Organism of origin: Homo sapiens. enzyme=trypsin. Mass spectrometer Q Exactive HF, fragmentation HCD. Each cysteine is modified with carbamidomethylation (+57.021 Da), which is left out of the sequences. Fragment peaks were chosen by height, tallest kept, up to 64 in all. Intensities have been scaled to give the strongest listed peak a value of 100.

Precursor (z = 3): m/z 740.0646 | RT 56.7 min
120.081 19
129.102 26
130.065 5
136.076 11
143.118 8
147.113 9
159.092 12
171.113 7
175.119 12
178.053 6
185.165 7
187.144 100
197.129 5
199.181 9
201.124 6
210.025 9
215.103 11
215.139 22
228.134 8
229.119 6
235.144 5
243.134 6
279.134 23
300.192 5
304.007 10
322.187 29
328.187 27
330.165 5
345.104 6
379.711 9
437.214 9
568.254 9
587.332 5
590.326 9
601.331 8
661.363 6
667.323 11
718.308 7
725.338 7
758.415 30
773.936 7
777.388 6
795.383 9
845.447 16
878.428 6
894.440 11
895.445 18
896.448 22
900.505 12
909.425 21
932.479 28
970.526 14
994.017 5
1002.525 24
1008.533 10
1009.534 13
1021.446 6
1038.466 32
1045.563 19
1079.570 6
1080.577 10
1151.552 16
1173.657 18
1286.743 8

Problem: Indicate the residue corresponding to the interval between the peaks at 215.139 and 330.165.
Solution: Peak-to-peak difference 115.026; matches aspartate (D), residue mass 115.027.

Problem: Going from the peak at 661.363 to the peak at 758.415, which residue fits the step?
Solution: A gap of 97.052 fits proline (P), residue mass 97.053.

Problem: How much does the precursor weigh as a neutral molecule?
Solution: Using (m/z − 1.00728) × 3, the mass is 2217.172 Da.

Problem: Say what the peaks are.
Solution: 175.119 = y(1) | 590.326 = y(5) | 661.363 = y(6) | 758.415 = y(7) | 379.711 = y(7)++ | 845.447 = y(8) | 932.479 = y(9) | 1045.563 = y(10) | 1173.657 = y(11) | 587.332 = y(11)++ | 1286.743 = y(12) | 773.936 = y(14)++ | 1002.525 = y(18)++ | 215.139 = b(2) | 330.165 = b(3) | 970.526 = y(18)-CH4SO++ | 994.017 = y(18)-NH3++ | 197.129 = b(2)-H2O | 187.144 = a(2) | 345.104 = int DND

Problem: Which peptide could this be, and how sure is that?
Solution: TLDNDIM(+15.99)LIKLSSPATLNSR
Confidence: 0.99

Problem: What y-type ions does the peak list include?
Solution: y1, y5, y6, y7, y8, y9, y10, y11, y12, y14 and y18.